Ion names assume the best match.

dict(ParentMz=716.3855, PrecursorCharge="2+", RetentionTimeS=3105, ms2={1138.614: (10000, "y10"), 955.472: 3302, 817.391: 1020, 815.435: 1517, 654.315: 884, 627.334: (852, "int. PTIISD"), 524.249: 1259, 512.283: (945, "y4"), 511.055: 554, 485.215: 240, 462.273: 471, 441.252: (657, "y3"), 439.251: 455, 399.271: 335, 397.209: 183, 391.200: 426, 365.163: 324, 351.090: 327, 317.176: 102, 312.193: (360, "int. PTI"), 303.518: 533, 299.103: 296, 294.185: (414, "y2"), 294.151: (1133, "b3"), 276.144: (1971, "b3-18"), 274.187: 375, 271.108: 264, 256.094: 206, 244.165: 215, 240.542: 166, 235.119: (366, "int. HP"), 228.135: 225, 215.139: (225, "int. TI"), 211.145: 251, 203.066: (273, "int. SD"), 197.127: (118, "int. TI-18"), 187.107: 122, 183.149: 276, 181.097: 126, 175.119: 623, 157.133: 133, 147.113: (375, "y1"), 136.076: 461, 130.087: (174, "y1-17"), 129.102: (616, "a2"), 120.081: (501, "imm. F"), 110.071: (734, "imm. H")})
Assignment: GVHPTIISDAFFK
Reliability: 0.90
Mass error: +0.5 ppm
Explained intensity: 56%
Bonds covered: 5 of 12

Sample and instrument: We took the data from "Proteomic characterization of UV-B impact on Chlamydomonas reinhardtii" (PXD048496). Taxonomy: Chlamydomonas reinhardtii. Sample conditions: material: cells, membrane-enriched pellet; treatment: control (UV-B blocked); time: 16 h; medium: High Salt Medium. Digestion of the proteins employed trypsin. Tandem mass spectra were obtained on Q Exactive HF.